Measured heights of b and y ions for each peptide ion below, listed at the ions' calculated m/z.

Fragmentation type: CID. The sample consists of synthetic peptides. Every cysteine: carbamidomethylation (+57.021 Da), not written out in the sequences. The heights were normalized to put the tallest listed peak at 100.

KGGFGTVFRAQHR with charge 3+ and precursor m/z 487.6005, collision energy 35
> 175.119   5 <y1>
> 186.124   1 <b2>
> 224.121   1 <b5^2>
> 243.145   1 <b3>
> 256.140   1 <y4^2>
> 312.178   1 <y2>
> 324.179   1 <b7^2>
> 334.191   1 <y5^2>
> 390.214   1 <b4>
> 397.713   1 <b8^2>
> 440.236   2 <y3>
> 447.235   1 <b5>
> 457.259   3 <y7^2>
> 475.764   8 <b9^2>
> 507.783   2 <y8^2>
> 511.274   2 <y4>
> 511.283   2 <b10^2>
> 536.294   5 <y9^2>
> 548.283   1 <b6>
> 575.312   1 <b11^2>
> 609.828   5 <y10^2>
> 638.339   12 <y11^2>
> 643.841   13 <b12^2>
> 647.351   1 <b7>
> 666.850   87 <y12^2>
> 667.375   100 <y5>
> 794.420   1 <b8>
> 814.443   1 <y6>
> 913.511   1 <y7>
> 950.521   1 <b9>
> 1014.559   1 <y8>
> 1021.558   1 <b10>
> 1071.581   1 <y9>
> 1149.616   1 <b11>
> 1332.692   1 <y12>

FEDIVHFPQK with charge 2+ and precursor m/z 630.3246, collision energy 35
> 275.171   4 <y2>
> 277.118   22 <b2>
> 328.679   5 <y5^2>
> 372.224   69 <y3>
> 378.214   3 <y6^2>
> 392.145   63 <b3>
> 434.756   4 <y7^2>
> 444.716   1 <b7^2>
> 492.269   85 <y8^2>
> 505.229   21 <b4>
> 519.293   100 <y4>
> 556.790   20 <y9^2>
> 557.272   20 <b9^2>
> 604.298   17 <b5>
> 656.352   93 <y5>
> 741.357   78 <b6>
> 755.420   98 <y6>
> 868.504   30 <y7>
> 888.425   83 <b7>
> 983.531   70 <y8>
> 985.478   6 <b8>
> 1112.573   4 <y9>
> 1113.536   31 <b9>

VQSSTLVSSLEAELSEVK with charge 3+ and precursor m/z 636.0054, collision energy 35
> 188.116   1 <y3^2>
> 228.134   11 <b2>
> 246.181   13 <y2>
> 288.174   2 <y5^2>
> 315.166   4 <b3>
> 352.695   1 <y6^2>
> 375.224   36 <y3>
> 388.213   3 <y7^2>
> 402.198   4 <b4>
> 462.256   41 <y4>
> 503.246   4 <b5>
> 509.277   9 <y9^2>
> 552.793   10 <y10^2>
> 575.340   36 <y5>
> 596.309   16 <y11^2>
> 616.330   23 <b6>
> 645.843   2 <y12^2>
> 702.385   4 <y13^2>
> 704.383   44 <y6>
> 715.398   33 <b7>
> 752.909   8 <y14^2>
> 775.420   65 <y7>
> 796.425   9 <y15^2>
> 802.430   6 <b8>
> 839.941   100 <y16^2>
> 889.463   10 <b9>
> 903.970   6 <y17^2>
> 904.462   53 <y8>
> 1002.547   5 <b10>
> 1017.546   7 <y9>
> 1104.578   3 <y10>
> 1131.589   3 <b11>
> 1191.610   4 <y11>
> 1202.626   1 <b12>
> 1290.679   1 <y12>
> 1331.669   1 <b13>

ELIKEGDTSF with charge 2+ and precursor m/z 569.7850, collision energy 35
> 166.086   15 <y1>
> 243.134   14 <b2>
> 253.118   29 <y2>
> 307.181   1 <b5^2>
> 354.166   13 <y3>
> 356.218   8 <b3>
> 392.180   1 <y7^2>
> 393.206   1 <b7^2>
> 443.729   1 <b8^2>
> 448.722   18 <y8^2>
> 469.193   46 <y4>
> 484.313   2 <b4>
> 487.245   9 <b9^2>
> 505.264   1 <y9^2>
> 526.214   17 <y5>
> 613.356   3 <b5>
> 655.257   35 <y6>
> 670.377   4 <b6>
> 783.352   100 <y7>
> 785.404   6 <b7>
> 886.452   9 <b8>
> 896.436   31 <y8>
> 973.484   17 <b9>
> 1009.520   1 <y9>

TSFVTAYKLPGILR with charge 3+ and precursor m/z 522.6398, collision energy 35
> 175.119   1 <y1>
> 189.087   6 <b2>
> 201.147   1 <y3^2>
> 278.184   18 <y5^2>
> 288.203   1 <y2>
> 334.726   2 <y6^2>
> 336.155   4 <b3>
> 398.774   2 <y7^2>
> 401.287   1 <y3>
> 435.224   5 <b4>
> 449.737   3 <b8^2>
> 458.309   5 <y4>
> 480.305   7 <y8^2>
> 506.279   11 <b9^2>
> 515.824   8 <y9^2>
> 536.271   1 <b5>
> 554.805   1 <b10^2>
> 555.361   26 <y5>
> 566.348   19 <y10^2>
> 583.316   1 <b11^2>
> 607.309   2 <b6>
> 615.882   26 <y11^2>
> 668.445   3 <y6>
> 689.416   100 <y12^2>
> 696.400   1 <b13^2>
> 732.932   8 <y13^2>
> 770.372   1 <b7>
> 796.540   1 <y7>
> 898.467   3 <b8>
> 959.604   1 <y8>
> 1011.551   5 <b9>
> 1131.688   1 <y10>

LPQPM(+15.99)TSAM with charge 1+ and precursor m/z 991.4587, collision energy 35
> 308.127   1 <y3>
> 339.203   2 <b3>
> 409.175   2 <y4>
> 436.255   1 <b4>
> 556.211   2 <y5>
> 583.291   5 <b5>
> 653.263   100 <y6>
> 684.339   7 <b6>
> 771.371   8 <b7>
> 781.322   7 <y7>
> 842.408   24 <b8>
> 878.375   13 <y8>

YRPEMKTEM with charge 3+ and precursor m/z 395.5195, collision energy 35
> 150.058   18 <y1>
> 160.589   1 <b2^2>
> 209.116   1 <b3^2>
> 273.637   11 <b4^2>
> 279.101   1 <y2>
> 320.146   27 <y5^2>
> 320.172   27 <b2>
> 339.157   9 <b5^2>
> 380.149   66 <y3>
> 403.205   2 <b6^2>
> 417.224   1 <b3>
> 433.193   37 <y7^2>
> 453.729   4 <b7^2>
> 508.244   11 <y4>
> 511.244   8 <y8^2>
> 518.250   100 <b8^2>
> 546.267   10 <b4>
> 639.284   7 <y5>
> 677.308   7 <b5>
> 768.327   1 <y6>
> 805.403   2 <b6>
> 865.379   1 <y7>

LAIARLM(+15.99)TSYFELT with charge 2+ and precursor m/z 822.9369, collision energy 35
> 233.150   1 <y2>
> 298.213   1 <b3>
> 362.192   2 <y3>
> 369.250   1 <b4>
> 393.239   1 <b7^2>
> 443.763   1 <b8^2>
> 487.279   1 <b9^2>
> 509.261   4 <y4>
> 525.351   5 <b5>
> 568.810   2 <b10^2>
> 638.435   4 <b6>
> 638.816   4 <y10^2>
> 642.344   8 <b11^2>
> 672.324   5 <y5>
> 674.334   1 <y11^2>
> 706.866   100 <b12^2>
> 759.356   2 <y6>
> 763.408   65 <b13^2>
> 785.470   13 <b7>
> 860.404   4 <y7>
> 886.518   10 <b8>
> 973.550   11 <b9>
> 1007.439   1 <y8>
> 1120.523   2 <y9>
> 1136.613   24 <b10>
> 1276.624   1 <y10>
> 1283.682   16 <b11>
> 1347.661   1 <y11>
> 1412.724   17 <b12>
> 1460.745   1 <y12>
> 1525.808   1 <b13>
> 1531.782   1 <y13>

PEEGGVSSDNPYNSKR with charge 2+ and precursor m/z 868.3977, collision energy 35
> 303.214   2 <y2>
> 356.145   14 <b3>
> 390.246   7 <y3>
> 413.167   3 <b4>
> 470.188   4 <b5>
> 497.241   1 <y8^2>
> 504.289   9 <y4>
> 569.257   18 <b6>
> 584.273   2 <y10^2>
> 633.807   1 <y11^2>
> 656.289   6 <b7>
> 662.318   1 <y12^2>
> 667.352   7 <y5>
> 690.829   21 <y13^2>
> 743.321   3 <b8>
> 755.350   62 <y14^2>
> 764.405   64 <y6>
> 781.342   1 <b15^2>
> 819.871   16 <y15^2>
> 858.348   49 <b9>
> 878.448   98 <y7>
> 972.391   17 <b10>
> 993.475   19 <y8>
> 1069.443   2 <b11>
> 1080.507   37 <y9>
> 1167.539   100 <y10>
> 1232.507   3 <b12>
> 1266.607   10 <y11>
> 1323.629   10 <y12>
> 1346.550   4 <b13>
> 1380.650   19 <y13>
> 1433.582   2 <b14>
> 1509.693   9 <y14>
> 1561.677   14 <b15>
> 1638.735   1 <y15>

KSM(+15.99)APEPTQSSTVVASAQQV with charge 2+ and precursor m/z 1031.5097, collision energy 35
> 363.170   4 <b3>
> 374.203   4 <y3>
> 434.207   7 <b4>
> 445.241   6 <y4>
> 531.260   2 <b5>
> 532.273   13 <y5>
> 537.250   1 <b10^2>
> 580.766   1 <b11^2>
> 603.310   29 <y6>
> 631.290   2 <b12^2>
> 660.302   42 <b6>
> 702.378   34 <y7>
> 730.359   8 <b14^2>
> 765.877   11 <b15^2>
> 801.446   33 <y8>
> 809.393   6 <b16^2>
> 844.912   4 <b17^2>
> 858.403   13 <b8>
> 902.494   6 <y9>
> 908.941   44 <b18^2>
> 972.970   100 <b19^2>
> 986.461   25 <b9>
> 989.526   20 <y10>
> 1073.493   10 <b10>
> 1076.558   10 <y11>
> 1160.525   9 <b11>
> 1204.617   4 <y12>
> 1261.573   9 <b12>
> 1305.664   1 <y13>
> 1360.641   69 <b13>
> 1402.717   32 <y14>
> 1459.710   80 <b14>
> 1530.747   60 <b15>
> 1531.760   19 <y15>
> 1617.779   18 <b16>
> 1628.813   16 <y16>
> 1688.816   29 <b17>
> 1699.850   5 <y17>
> 1816.875   11 <b18>
> 1846.885   1 <y18>
> 1933.917   1 <y19>

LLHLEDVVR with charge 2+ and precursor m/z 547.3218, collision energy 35
> 175.119   5 <y1>
> 227.175   3 <b2>
> 239.163   1 <b4^2>
> 244.645   1 <y4^2>
> 274.187   3 <y2>
> 303.684   1 <b5^2>
> 309.166   1 <y5^2>
> 361.198   1 <b6^2>
> 364.234   49 <b3>
> 365.708   7 <y6^2>
> 373.256   25 <y3>
> 434.238   4 <y7^2>
> 460.266   1 <b8^2>
> 477.318   16 <b4>
> 488.283   15 <y4>
> 490.780   32 <y8^2>
> 606.361   8 <b5>
> 617.325   66 <y5>
> 721.388   16 <b6>
> 730.409   100 <y6>
> 820.456   4 <b7>
> 867.468   34 <y7>
> 919.525   7 <b8>
> 980.552   1 <y8>

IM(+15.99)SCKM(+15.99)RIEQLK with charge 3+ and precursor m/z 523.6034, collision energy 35
> 147.113   1 <y1>
> 259.153   1 <y4^2>
> 260.197   1 <y2>
> 261.127   5 <b2>
> 315.695   1 <y5^2>
> 318.646   1 <b5^2>
> 348.159   1 <b3>
> 388.255   2 <y3>
> 392.164   1 <b6^2>
> 393.745   2 <y6^2>
> 467.263   5 <y7^2>
> 470.214   3 <b7^2>
> 508.189   1 <b4>
> 517.298   3 <y4>
> 531.310   1 <y8^2>
> 591.277   5 <b9^2>
> 611.326   6 <y9^2>
> 630.382   2 <y5>
> 636.284   1 <b5>
> 654.842   100 <y10^2>
> 655.307   100 <b10^2>
> 711.849   17 <b11^2>
> 728.359   23 <y11^2>
> 783.320   1 <b6>
> 786.483   1 <y6>
> 933.519   1 <y7>
> 939.421   1 <b7>
> 1052.505   1 <b8>
> 1061.614   1 <y8>
> 1309.606   1 <b10>

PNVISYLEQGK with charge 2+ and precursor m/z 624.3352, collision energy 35
> 204.134   2 <y2>
> 212.103   25 <b2>
> 311.171   45 <b3>
> 332.193   5 <y3>
> 369.195   1 <y6^2>
> 424.255   19 <b4>
> 461.235   12 <y4>
> 469.253   1 <y8^2>
> 511.287   9 <b5>
> 518.787   1 <y9^2>
> 574.320   17 <y5>
> 674.351   4 <b6>
> 737.383   22 <y6>
> 787.435   6 <b7>
> 824.415   100 <y7>
> 916.477   6 <b8>
> 937.499   72 <y8>
> 1036.567   31 <y9>
> 1044.536   4 <b9>
> 1101.557   2 <b10>
> 1150.610   9 <y10>